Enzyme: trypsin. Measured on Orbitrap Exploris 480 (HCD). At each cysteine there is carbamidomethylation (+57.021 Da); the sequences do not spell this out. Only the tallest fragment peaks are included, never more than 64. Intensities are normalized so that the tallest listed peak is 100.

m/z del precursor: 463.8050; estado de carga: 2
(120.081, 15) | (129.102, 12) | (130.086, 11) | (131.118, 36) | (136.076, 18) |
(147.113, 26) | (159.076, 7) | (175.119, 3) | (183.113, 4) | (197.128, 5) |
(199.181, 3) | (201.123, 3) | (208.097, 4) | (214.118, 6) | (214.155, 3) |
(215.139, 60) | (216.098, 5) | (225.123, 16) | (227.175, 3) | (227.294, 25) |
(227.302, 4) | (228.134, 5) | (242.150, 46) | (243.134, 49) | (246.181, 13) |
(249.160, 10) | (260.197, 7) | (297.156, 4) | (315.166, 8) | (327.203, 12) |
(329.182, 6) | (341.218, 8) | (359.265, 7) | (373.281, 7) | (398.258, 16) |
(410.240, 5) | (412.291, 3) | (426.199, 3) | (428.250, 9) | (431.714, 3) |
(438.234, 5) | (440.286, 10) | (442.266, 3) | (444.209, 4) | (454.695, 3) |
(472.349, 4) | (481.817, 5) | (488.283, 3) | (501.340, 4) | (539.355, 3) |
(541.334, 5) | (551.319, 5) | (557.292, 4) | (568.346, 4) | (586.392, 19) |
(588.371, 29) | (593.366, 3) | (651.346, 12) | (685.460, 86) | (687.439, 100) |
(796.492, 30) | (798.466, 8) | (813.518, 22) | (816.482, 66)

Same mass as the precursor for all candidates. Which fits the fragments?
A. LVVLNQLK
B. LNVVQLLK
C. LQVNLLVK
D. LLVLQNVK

C

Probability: 99%
Peak annotations: 685.460 is y(6)+ | 242.150 is b(2)+ | 796.492 is y(7)-NH3+ | 147.113 is y(1)+ | 813.518 is y(7)+ | 586.392 is y(5)+ | 225.123 is b(2)-NH3+ | 246.181 is y(2)+ | 327.203 is internal VNL | 129.102 is y(1)-H2O+ | 130.086 is y(1)-NH3+ | 440.286 is internal VNLL | 341.218 is b(3)+ | 359.265 is y(3)+ | 438.234 is b(4)-NH3+ | 551.319 is b(5)-NH3+ | 472.349 is y(4)+ | 568.346 is b(5)+ | 214.155 is a(2)+